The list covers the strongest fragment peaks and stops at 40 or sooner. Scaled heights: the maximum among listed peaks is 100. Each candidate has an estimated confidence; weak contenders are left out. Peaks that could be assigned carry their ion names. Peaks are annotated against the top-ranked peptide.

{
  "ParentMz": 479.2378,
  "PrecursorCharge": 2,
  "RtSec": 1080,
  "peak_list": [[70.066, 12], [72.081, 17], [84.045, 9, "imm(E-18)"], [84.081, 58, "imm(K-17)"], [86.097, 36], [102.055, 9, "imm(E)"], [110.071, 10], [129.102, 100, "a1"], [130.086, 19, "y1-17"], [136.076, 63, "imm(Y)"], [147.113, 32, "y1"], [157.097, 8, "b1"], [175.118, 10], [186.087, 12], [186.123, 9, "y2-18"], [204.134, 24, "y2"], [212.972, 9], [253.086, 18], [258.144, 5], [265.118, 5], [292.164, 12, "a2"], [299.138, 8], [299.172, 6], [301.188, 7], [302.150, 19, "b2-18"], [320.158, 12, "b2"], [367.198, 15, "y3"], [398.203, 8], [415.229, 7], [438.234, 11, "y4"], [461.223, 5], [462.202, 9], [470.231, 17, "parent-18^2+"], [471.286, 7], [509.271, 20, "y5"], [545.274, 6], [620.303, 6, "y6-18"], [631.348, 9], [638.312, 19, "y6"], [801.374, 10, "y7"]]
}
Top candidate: [+27.9949]-KYEAAYGK
Match probability: 85%
Other contenders: none of these (prob. 15%)
Modifications: formylation on the N-terminus | Theoretical neutral mass: 956.4603 Da | Bonds covered: 7 of 7 | Protein: enoyl-CoA hydratase (HADHA, A0A3Q1NDR1) | Residues: 742-749 | Protein's organism: Bos taurus | Precursor neutral mass: 956.461 Da | Stretches of unproven order: none

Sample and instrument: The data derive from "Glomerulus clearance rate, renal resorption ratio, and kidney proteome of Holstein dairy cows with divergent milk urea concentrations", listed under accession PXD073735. The specimen is from Bos taurus. The sample: strain: German Holstein; material: kidney cortex and medulla; medium: total mixed ration, 15% crude protein. Digest: trypsin. The mass spectrometer used for acquisition was Q Exactive HF.